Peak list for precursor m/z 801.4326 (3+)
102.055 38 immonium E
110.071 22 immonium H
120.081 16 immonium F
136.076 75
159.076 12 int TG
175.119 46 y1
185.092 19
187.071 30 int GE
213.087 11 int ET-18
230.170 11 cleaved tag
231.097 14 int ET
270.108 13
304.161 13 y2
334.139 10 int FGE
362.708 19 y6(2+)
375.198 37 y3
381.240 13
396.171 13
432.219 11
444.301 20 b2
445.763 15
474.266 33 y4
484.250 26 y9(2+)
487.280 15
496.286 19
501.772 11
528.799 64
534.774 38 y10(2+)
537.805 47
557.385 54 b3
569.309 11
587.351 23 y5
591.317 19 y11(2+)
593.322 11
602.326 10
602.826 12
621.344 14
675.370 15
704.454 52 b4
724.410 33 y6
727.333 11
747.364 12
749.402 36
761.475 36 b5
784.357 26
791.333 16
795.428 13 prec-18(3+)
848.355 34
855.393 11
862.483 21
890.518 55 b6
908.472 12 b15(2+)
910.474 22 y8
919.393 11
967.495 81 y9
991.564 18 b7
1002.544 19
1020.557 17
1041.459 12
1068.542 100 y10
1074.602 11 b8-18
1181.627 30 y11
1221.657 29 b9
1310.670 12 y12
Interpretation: [TMT6plex]-TLLFGETTELTGGEHLVAER [secure, 99%]
Mods: a TMT 6/10/11-plex tag on the N-terminus
Share of listed intensity explained: 62%
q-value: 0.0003
Organism: Oceanidesulfovibrio marinus
Observed mass: 2401.276 Da
Cleavage: one end was not made by the enzyme

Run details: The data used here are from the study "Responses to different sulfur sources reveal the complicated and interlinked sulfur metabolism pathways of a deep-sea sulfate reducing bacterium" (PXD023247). The biological material was derived from Oceanidesulfovibrio marinus. The sample: run type: fraction series; strain: CS1; material: cells. Protein digestion was performed with trypsin. How were the spectra acquired? On Q Exactive Plus, using HCD.